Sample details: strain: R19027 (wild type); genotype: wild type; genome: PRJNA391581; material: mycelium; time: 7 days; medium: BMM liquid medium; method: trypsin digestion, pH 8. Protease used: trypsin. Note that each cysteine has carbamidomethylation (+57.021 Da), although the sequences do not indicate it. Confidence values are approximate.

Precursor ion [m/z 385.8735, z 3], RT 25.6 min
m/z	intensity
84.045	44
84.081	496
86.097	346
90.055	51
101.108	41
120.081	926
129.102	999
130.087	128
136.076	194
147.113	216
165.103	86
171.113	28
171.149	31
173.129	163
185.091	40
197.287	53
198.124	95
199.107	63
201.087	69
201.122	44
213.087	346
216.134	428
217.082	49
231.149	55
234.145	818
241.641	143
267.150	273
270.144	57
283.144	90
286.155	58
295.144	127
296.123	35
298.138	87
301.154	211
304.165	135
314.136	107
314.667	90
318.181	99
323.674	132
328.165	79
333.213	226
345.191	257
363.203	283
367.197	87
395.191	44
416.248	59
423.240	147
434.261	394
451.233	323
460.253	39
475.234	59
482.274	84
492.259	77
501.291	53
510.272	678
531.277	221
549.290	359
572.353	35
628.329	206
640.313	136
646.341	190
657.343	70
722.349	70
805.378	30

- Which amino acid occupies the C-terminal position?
  Lysine, K.

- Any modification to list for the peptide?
  No, none to report.

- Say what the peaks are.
  * 129.102 = y1-H2O
* 120.081 = imm F
* 234.145 = y2
* 510.272 = b4
* 84.081 = imm K-NH3
* 216.134 = b2
* 434.261 = y4
* 549.290 = y5
* 213.087 = int. PD
* 363.203 = b3
* 267.150 = int. FF-CO
* 345.191 = b3-H2O
* 333.213 = y3
* 531.277 = y5-H2O
* 147.113 = y1
* 628.329 = y6-H2O
* 646.341 = y6
* 173.129 = int. TV-CO
* 423.240 = int. KFF
* 304.165 = b5++
* 323.674 = y6++
* 130.087 = y1-NH3
* 295.144 = int. FF
* 314.136 = int. PDT
* 198.124 = b2-H2O
* 314.667 = y6-H2O++
* 482.274 = a4
* 492.259 = b4-H2O
* 722.349 = b6
* 199.107 = b2-NH3
* 416.248 = y4-H2O
* 217.082 = int. DT
* 201.122 = int. TV
* 101.108 = imm K
* 185.091 = int. PD-CO
* 296.123 = int. PDT-H2O

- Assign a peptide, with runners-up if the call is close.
  SKFFPDTVSK, 0.99

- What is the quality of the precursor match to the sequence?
  The error is +1.3 ppm, given a calculated m/z of 385.8730.

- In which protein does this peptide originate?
  Dopey N-terminal domain-containing protein (SMACR_00389, A0A8S8ZNZ1), residues 1519 to 1528.

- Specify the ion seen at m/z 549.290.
  Peak m/z 549.290 -> y5: the last 5 residues (DTVSK), charge 1+.

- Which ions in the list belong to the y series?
  y1, y2, y3, y4, y5 and y6.